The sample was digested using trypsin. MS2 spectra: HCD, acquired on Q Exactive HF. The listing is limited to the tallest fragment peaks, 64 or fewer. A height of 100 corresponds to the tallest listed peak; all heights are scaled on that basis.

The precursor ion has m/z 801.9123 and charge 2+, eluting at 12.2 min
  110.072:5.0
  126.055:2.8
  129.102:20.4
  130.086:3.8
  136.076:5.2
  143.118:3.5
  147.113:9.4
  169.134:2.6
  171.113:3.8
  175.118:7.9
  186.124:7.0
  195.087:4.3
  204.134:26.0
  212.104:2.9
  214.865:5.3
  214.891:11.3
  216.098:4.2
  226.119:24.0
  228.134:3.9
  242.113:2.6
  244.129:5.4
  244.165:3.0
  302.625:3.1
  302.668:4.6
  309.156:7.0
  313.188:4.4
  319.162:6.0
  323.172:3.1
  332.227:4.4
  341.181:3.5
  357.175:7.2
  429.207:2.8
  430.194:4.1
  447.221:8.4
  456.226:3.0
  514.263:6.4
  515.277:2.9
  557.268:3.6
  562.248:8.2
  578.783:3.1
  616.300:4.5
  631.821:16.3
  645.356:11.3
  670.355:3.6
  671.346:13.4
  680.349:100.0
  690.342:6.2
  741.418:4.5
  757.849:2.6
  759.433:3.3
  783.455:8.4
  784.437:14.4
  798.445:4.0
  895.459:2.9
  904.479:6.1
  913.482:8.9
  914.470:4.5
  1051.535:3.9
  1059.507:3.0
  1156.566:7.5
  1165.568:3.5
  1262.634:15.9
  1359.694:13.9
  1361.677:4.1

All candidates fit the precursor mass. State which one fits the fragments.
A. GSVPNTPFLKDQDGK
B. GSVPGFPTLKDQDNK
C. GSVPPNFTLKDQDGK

Answer: C
A count of matched b and y ions gives 13 for A, 7 for B and 16 for C.

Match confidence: 0.99
Peak labels:
147.11: y1
204.13: y2
319.16: y3
447.22: y4
562.25: y5
690.34: y6
904.48: y8
1051.54: y9
1165.57: y10
1262.63: y11
631.82: y11++
1359.69: y12
680.35: y12++
244.13: b3
341.18: b4
913.48: b9
129.10: y1-H2O
130.09: y1-NH3
186.12: y2-H2O
429.21: y4-H2O
430.19: y4-NH3
671.35: y12-H2O++
226.12: b3-H2O
323.17: b4-H2O
895.46: b9-H2O
313.19: a4
212.10: PN internal
309.16: PPN internal
456.23: PPNF internal
670.36: PPNFTL internal